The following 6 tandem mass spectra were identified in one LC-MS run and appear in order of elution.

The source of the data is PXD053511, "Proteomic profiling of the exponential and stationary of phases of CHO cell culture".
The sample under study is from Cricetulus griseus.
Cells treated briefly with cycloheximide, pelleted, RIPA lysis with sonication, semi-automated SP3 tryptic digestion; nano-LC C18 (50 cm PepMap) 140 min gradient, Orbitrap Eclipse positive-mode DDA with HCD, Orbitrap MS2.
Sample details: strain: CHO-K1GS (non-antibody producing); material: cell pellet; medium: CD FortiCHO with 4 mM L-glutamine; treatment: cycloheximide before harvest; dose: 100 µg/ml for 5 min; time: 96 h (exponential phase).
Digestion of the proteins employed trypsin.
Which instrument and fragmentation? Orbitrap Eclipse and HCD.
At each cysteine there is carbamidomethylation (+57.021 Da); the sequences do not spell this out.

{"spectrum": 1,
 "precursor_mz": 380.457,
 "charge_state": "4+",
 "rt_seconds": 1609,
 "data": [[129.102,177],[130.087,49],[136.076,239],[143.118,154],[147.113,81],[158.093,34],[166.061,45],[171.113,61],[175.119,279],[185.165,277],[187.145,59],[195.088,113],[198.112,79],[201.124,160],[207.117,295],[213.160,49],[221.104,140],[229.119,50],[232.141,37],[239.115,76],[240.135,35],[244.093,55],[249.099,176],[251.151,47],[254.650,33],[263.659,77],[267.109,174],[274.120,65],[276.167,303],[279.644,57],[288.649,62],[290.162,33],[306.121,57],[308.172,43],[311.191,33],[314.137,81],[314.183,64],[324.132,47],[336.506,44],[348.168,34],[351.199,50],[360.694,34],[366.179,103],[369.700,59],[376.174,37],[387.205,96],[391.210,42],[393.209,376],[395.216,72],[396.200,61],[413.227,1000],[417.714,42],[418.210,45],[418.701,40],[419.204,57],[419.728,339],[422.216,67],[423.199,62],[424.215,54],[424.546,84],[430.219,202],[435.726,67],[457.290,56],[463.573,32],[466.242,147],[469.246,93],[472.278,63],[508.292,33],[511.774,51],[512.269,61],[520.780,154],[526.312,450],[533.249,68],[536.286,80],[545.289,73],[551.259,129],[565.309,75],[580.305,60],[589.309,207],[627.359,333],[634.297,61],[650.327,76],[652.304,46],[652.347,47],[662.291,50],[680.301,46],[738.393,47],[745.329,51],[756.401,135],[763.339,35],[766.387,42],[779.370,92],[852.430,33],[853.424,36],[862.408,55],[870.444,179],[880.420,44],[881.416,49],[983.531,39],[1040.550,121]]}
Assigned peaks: 175.119 (y1); 276.167 (y2); 413.227 (y3); 207.117 (y3²⁺); 526.312 (y4); 263.659 (y4²⁺); 627.359 (y5); 314.183 (y5²⁺); 756.401 (y6); 870.444 (y7); 435.726 (y7²⁺); 983.531 (y8); 1040.550 (y9); 520.780 (y9²⁺); 589.309 (y10²⁺); 393.209 (y10³⁺); 469.246 (y12³⁺); 213.160 (b2); 240.135 (b4²⁺); 536.286 (b5); 158.093 (y1-NH3); 395.216 (y3-H2O); 396.200 (y3-NH3); 198.112 (y3-H2O²⁺); 738.393 (y6-H2O); 369.700 (y6-H2O²⁺); 852.430 (y7-H2O); 853.424 (y7-NH3); 511.774 (y9-H2O²⁺); 512.269 (y9-NH3²⁺); 580.305 (y10-H2O²⁺); 545.289 (b10-NH3²⁺); 185.165 (a2); 508.292 (a5); 143.118 (internal-GL-CO); 171.113 (internal-GL); 195.088 (internal-HG); 201.124 (internal-VE-CO); 221.104 (internal-HT-H2O); 229.119 (internal-VE); 239.115 (internal-HT); 244.093 (internal-NE); 249.099 (internal-EH-H2O); 251.151 (internal-IH); 267.109 (internal-EH); 306.121 (internal-EHG-H2O); 308.172 (internal-HGL); 324.132 (internal-EHG); 348.168 (internal-VEH-H2O); 366.179 (internal-VEH); 422.216 (internal-HGLN); 423.199 (internal-VEHG)
Candidate: LVEHGLNETIHTR, 99%

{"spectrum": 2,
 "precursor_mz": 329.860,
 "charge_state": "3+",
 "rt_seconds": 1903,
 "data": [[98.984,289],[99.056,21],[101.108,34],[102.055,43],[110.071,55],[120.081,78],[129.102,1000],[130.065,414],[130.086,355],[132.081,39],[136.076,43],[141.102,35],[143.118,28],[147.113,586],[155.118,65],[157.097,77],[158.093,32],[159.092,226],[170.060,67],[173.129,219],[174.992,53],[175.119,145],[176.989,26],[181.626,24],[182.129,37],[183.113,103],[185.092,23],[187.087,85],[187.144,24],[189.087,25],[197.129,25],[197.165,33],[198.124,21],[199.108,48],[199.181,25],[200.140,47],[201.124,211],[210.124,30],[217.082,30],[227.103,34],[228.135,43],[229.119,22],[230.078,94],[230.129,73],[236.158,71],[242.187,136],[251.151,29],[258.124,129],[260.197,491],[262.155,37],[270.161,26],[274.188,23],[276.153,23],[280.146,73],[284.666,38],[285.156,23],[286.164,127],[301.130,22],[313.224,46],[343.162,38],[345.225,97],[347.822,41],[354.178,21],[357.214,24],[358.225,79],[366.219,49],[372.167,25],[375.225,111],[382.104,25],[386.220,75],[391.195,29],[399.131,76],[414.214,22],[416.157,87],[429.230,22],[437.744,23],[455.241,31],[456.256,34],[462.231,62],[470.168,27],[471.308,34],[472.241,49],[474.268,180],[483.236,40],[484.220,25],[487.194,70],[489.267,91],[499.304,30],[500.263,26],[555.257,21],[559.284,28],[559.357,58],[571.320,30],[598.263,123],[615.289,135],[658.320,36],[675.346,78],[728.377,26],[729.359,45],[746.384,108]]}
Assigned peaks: 147.113 (y1); 260.197 (y2); 375.225 (y3); 489.267 (y4); 675.346 (y5); 746.384 (y6); 437.744 (y7²⁺); 242.187 (b2); 313.224 (b3); 499.304 (b4); 728.377 (b6); 129.102 (y1-H2O); 130.086 (y1-NH3); 357.214 (y3-H2O); 472.241 (y4-NH3); 658.320 (y5-NH3); 729.359 (y6-NH3); 429.230 (y7-NH3²⁺); 471.308 (a4); 343.162 (internal-NDI); 372.167 (internal-AWN); 386.220 (internal-KAW); 416.157 (internal-WND); 487.194 (internal-AWND); 500.263 (internal-KAWN); 101.108 (imm K); 159.092 (imm W)
Candidate: LKAWNDIK, 99%

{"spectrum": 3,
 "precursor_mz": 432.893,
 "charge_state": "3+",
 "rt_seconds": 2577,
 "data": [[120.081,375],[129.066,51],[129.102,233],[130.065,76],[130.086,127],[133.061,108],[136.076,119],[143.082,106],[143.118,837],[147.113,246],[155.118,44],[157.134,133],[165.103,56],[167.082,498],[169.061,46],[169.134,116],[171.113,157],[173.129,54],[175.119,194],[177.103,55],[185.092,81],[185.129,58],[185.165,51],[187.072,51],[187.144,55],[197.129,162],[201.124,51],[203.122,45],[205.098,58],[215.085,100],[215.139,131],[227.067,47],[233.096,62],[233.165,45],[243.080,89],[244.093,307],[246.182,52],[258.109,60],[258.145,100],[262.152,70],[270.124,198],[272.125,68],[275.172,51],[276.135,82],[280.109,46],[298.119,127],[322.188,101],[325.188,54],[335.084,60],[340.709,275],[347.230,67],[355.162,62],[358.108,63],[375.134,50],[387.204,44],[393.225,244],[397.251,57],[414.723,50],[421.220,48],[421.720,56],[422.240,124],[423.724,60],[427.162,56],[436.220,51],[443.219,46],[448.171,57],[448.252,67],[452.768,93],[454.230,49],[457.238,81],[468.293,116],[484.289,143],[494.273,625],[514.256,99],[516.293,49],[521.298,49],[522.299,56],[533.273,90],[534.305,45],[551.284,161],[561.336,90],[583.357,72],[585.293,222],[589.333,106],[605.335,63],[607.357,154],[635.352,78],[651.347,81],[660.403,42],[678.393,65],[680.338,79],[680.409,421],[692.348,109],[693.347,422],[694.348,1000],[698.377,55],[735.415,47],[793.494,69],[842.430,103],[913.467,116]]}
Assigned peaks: 147.113 (y1); 347.230 (y3); 484.289 (y4); 583.357 (y5); 680.409 (y6); 340.709 (y6²⁺); 793.494 (y7); 397.251 (y7²⁺); 129.102 (y1-H2O); 130.086 (y1-NH3); 452.768 (y8-NH3²⁺); 243.080 (b2-H2O); 358.108 (b3-H2O); 233.096 (a2)
Candidate: EMDQLPVHSIK, 90%

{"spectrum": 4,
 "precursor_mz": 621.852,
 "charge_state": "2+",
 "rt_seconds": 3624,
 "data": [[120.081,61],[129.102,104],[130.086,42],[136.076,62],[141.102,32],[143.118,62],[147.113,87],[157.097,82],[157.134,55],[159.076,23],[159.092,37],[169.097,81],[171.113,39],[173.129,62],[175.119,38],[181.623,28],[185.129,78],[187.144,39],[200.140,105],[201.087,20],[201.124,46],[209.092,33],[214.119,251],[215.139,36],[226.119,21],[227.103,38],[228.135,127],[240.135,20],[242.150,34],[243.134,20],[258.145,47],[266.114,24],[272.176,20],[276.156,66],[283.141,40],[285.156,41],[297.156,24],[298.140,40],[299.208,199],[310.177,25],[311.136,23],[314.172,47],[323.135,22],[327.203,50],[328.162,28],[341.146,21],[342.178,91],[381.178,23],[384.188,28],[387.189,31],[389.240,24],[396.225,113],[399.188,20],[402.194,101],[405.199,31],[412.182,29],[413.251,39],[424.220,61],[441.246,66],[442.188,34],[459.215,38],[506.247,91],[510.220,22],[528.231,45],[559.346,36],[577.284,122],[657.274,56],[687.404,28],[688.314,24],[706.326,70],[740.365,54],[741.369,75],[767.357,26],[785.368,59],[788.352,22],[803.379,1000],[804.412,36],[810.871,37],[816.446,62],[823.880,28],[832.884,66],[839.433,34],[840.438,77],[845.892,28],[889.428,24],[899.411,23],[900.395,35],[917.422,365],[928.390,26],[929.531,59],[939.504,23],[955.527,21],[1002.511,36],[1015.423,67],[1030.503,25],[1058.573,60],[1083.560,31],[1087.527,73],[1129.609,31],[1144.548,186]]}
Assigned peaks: 147.113 (y1); 276.156 (y2); 389.240 (y3); 559.346 (y5); 687.404 (y6); 816.446 (y7); 929.531 (y8); 1058.573 (y9); 1129.609 (y10); 185.129 (b2); 314.172 (b3); 129.102 (y1-H2O); 130.086 (y1-NH3); 258.145 (y2-H2O); 157.134 (a2)
Candidate: LAELEQGILEK, 90%

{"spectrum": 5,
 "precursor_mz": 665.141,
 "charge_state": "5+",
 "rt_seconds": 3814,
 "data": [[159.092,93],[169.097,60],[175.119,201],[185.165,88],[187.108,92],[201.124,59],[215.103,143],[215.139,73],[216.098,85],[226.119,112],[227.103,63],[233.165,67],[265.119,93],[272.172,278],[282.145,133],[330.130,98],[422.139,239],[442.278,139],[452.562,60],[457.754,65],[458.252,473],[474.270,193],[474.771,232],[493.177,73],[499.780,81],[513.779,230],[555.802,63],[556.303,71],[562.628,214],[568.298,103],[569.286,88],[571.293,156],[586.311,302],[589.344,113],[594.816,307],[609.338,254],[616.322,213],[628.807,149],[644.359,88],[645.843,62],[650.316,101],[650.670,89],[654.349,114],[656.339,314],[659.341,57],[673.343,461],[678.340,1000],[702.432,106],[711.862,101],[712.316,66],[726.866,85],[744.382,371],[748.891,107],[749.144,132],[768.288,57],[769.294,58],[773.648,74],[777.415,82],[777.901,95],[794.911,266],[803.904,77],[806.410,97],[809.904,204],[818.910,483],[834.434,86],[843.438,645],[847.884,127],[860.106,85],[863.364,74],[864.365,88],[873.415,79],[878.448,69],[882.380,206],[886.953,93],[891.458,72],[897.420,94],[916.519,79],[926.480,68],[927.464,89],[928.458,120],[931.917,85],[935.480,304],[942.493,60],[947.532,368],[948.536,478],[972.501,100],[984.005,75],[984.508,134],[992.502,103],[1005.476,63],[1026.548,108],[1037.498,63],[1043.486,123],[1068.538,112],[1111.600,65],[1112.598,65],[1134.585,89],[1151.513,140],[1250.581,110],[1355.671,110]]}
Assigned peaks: 175.119 (y1); 272.172 (y2); 458.252 (y3); 586.311 (y4); 673.343 (y5); 744.382 (y6); 873.415 (y7); 1151.513 (y9); 1250.581 (y10); 794.911 (y13²⁺); 843.438 (y14²⁺); 562.628 (y14³⁺); 886.953 (y15²⁺); 935.480 (y16²⁺); 984.005 (y17²⁺); 656.339 (y17³⁺); 215.103 (b2); 330.130 (b3); 712.316 (b7); 1005.476 (b9); 628.807 (b12²⁺); 1355.671 (b13); 678.340 (b13²⁺); 452.562 (b13³⁺); 726.866 (b14²⁺); 818.910 (b16²⁺); 972.501 (b19²⁺); 860.106 (b24³⁺); 568.298 (y4-H2O); 569.286 (y4-NH3); 834.434 (y14-H2O²⁺); 878.448 (y15-NH3²⁺); 926.480 (y16-H2O²⁺); 809.904 (b16-H2O²⁺); 1134.585 (b22-H2O²⁺); 187.108 (a2); 216.098 (internal-SQ); 227.103 (internal-PE); 282.145 (internal-PPS); 159.092 (imm W); 984.508 (y17²⁺ 13C)
Candidate: VDDPEGVHRPGPVPPSPPLKVDYEASQWPR, 99%

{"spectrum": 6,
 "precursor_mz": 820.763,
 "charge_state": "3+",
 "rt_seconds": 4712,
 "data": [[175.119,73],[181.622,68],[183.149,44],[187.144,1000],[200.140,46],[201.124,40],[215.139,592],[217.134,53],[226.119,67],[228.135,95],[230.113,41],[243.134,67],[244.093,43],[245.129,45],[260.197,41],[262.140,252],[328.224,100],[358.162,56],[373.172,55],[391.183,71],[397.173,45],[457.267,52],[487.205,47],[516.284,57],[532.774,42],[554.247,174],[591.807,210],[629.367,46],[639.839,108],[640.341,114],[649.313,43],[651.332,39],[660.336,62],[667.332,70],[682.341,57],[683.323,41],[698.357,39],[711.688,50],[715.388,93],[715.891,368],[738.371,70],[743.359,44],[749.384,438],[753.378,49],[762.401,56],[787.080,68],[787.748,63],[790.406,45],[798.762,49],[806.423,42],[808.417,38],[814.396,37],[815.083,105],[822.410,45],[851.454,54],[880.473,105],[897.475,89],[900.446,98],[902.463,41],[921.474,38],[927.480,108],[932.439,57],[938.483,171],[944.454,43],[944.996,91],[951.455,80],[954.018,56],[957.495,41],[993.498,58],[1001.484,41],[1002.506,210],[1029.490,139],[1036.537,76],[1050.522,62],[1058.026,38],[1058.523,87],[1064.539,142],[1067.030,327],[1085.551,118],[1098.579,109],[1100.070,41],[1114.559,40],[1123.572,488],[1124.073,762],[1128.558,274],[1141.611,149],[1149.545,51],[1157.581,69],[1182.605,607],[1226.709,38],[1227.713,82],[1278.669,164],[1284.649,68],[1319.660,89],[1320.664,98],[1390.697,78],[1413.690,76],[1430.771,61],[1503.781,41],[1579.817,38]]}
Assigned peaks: 262.140 (y2); 391.183 (y3); 554.247 (y4); 667.332 (y5); 738.371 (y6); 851.454 (y7); 938.483 (y8); 1085.551 (y9); 1182.605 (y10); 591.807 (y10²⁺); 1319.660 (y11); 660.336 (y11²⁺); 1390.697 (y12); 1503.781 (y13); 880.473 (y15²⁺); 944.996 (y16²⁺); 1002.506 (y17²⁺); 1067.030 (y18²⁺); 711.688 (y18³⁺); 1123.572 (y19²⁺); 749.384 (y19³⁺); 787.080 (y20³⁺); 215.139 (b2); 328.224 (b3); 457.267 (b4); 957.495 (b8); 1141.611 (b10); 1278.669 (b11); 639.839 (b11²⁺); 897.475 (b16²⁺); 954.018 (b17²⁺); 1100.070 (b19²⁺); 1157.581 (b20²⁺); 373.172 (y3-H2O); 651.332 (y11-H2O²⁺); 993.498 (y17-H2O²⁺); 1058.026 (y18-H2O²⁺); 1058.523 (y18-NH3²⁺); 1114.559 (y19-H2O²⁺); 683.323 (b6-H2O); 187.144 (a2); 815.083 (prec-NH3³⁺); 201.124 (internal-SL); 217.134 (internal-PF-CO); 243.134 (internal-LE); 245.129 (internal-PF); 358.162 (internal-LED); 487.205 (internal-LEDE); 516.284 (internal-PFSLA); 629.367 (internal-PFSLAI); 640.341 (b11²⁺ 13C); 1124.073 (y19²⁺ 13C); 1320.664 (y11 13C)
Candidate: TILEDEKQLAHPFSLAIYEDK, 99%